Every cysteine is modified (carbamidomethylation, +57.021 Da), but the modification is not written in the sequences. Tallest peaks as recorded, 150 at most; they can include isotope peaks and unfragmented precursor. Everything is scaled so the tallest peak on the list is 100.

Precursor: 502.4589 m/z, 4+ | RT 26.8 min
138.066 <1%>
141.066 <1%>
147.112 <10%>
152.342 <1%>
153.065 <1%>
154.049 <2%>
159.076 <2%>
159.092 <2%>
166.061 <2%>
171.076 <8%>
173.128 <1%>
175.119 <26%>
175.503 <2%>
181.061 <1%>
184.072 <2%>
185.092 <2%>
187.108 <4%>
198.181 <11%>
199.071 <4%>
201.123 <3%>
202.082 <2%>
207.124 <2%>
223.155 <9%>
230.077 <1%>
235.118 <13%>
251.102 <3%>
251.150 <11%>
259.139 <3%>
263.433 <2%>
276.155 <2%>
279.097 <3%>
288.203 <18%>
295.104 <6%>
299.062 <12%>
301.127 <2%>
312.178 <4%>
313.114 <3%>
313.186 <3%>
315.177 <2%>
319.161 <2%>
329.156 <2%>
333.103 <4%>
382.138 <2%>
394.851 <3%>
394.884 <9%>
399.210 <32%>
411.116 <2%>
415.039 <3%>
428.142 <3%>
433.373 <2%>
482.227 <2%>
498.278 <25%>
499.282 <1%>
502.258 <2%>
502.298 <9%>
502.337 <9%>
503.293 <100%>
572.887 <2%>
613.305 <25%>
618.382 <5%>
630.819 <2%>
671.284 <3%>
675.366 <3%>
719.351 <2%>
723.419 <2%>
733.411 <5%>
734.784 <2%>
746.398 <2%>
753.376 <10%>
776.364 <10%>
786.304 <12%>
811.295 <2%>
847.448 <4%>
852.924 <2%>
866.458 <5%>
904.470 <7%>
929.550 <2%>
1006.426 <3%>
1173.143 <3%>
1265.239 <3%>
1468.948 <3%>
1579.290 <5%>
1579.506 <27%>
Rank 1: ESNDPHYSADDYDVSHR [90%]
Modified residues: none | Calculated mass: 2005.8038 Da | Error: +1.3 ppm | Explained intensity: 25% | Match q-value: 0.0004 | Measured neutral mass: 2005.806 Da
Labelled peaks: [(175.119, "y(1)"), (199.071, "b(2)-H2O"), (312.178, "y(2)"), (313.114, "b(3)-H2O"), (399.210, "y(3)"), (428.142, "b(4)-H2O"), (498.278, "y(4)"), (499.282, "y(4) isotope"), (613.305, "y(5)"), (776.364, "y(6)"), (1006.426, "y(8)")]

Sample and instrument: The sample analysed here came from Schistosoma mansoni. Sample details: material: esophageal fragment; time: adult, 45 days after mouse infection. Proteins were proteolysed with trypsin.